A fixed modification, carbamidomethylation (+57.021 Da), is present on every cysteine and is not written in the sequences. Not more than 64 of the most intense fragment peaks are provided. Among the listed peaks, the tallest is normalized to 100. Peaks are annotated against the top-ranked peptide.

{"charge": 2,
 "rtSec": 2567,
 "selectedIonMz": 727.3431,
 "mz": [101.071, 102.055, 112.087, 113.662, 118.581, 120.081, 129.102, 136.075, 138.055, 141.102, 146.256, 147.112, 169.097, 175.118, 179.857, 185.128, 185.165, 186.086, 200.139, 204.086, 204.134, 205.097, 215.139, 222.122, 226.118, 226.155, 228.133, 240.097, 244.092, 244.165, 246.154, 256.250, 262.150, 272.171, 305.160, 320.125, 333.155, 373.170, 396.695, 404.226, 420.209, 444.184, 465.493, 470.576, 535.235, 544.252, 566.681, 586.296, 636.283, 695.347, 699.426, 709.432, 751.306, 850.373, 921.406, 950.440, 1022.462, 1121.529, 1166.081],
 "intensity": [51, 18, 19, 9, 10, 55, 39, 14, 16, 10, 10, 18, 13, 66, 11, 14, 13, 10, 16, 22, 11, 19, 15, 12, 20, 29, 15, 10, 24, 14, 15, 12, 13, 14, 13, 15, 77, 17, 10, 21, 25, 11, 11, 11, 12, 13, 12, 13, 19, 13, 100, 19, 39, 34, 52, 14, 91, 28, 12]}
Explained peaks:
m/z 1022.462: y10+
m/z 333.155: b3+
m/z 120.081: imm(F)
m/z 921.406: y9+
m/z 101.071: imm(Q)
m/z 129.102: y1-H2O+
m/z 751.306: y7+
m/z 850.373: y8+
m/z 420.209: y4+
m/z 636.283: y6+
m/z 205.097: b2+
m/z 102.055: imm(E)
m/z 147.112: y1+
m/z 305.160: a3+
m/z 586.296: b6-H2O+
m/z 535.235: y5+
m/z 204.134: y2+
Plausible peptides:
1. FGQVTAVDTDSEGK | near certain, 99%
Share of listed intensity explained: 44% | Bonds covered: 11 of 13 | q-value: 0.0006 | Protein: Peptidyl-glycine alpha-amidating monooxygenase A (pam-a, A0A2B4T0K1)

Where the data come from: Source organism: Stylophora pistillata. Sample conditions: material: skeleton (cleaned skeletal powder); treatment: BS3 cross-linking; extract: EDTA-insoluble skeletal organic matrix. Protease used: trypsin. Measured on Q Exactive HF.